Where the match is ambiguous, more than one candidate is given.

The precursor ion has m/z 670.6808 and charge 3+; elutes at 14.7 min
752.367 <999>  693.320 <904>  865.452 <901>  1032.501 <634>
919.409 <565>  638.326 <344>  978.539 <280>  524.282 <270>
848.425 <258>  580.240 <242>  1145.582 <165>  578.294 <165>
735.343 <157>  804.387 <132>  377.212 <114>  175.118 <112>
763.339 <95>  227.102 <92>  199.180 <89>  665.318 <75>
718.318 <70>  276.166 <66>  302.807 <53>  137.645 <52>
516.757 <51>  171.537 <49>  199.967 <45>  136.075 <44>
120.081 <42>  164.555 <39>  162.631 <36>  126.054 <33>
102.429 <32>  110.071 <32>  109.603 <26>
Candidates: {"DPTEHIPEIILNNFTTR": "99%"}
Modified residues: none | Molecular formula: C89H140N24O29 | Intensity explained: 88% | Backbone bonds with an ion: 11 of 16 | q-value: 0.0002 | Observed mass: 2009.021 Da
Fragment matches: Imm-H at 110.071, Imm-F at 120.081, y1 at 175.118, internal-PE at 227.102, y2 at 276.166, y3 at 377.212, b9^2 at 516.757, y4 at 524.282, internal-PTEHI at 578.294, b5 at 580.240, y5 at 638.326, b6 at 693.320, y6-17 at 735.343, y6 at 752.367, y7-17 at 848.425, y7 at 865.452, b8 at 919.409, y8 at 978.539, b9 at 1032.501, b10 at 1145.582

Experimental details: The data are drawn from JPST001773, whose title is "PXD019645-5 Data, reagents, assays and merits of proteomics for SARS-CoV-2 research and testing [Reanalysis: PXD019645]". enzyme=trypsin. Source instrument: Orbitrap Fusion Lumos.